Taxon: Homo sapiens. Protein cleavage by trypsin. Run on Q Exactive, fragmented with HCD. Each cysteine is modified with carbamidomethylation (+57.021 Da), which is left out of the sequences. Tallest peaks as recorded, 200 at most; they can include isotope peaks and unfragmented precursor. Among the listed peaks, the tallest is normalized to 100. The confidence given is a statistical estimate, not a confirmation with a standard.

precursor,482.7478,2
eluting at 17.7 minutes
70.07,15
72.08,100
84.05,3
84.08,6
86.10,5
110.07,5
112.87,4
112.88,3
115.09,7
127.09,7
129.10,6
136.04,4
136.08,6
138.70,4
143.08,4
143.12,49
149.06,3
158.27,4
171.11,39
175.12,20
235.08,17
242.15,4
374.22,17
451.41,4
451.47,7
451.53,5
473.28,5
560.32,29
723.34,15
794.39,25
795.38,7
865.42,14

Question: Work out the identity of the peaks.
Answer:
72.08,Imm-V
84.05,Imm-Q-NH3
115.09,internal AA-CO
143.08,internal AA
143.12,a2
171.11,b2
175.12,y1
235.08,internal AM(+31.99)
242.15,b3
374.22,y3
473.28,y4
560.32,y5
723.34,y6
794.39,y7
865.42,y8

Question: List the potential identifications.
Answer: VAAM(+31.99)SVAQR
Match probability: 0.90
Next best: none found

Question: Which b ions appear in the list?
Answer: b2 and b3.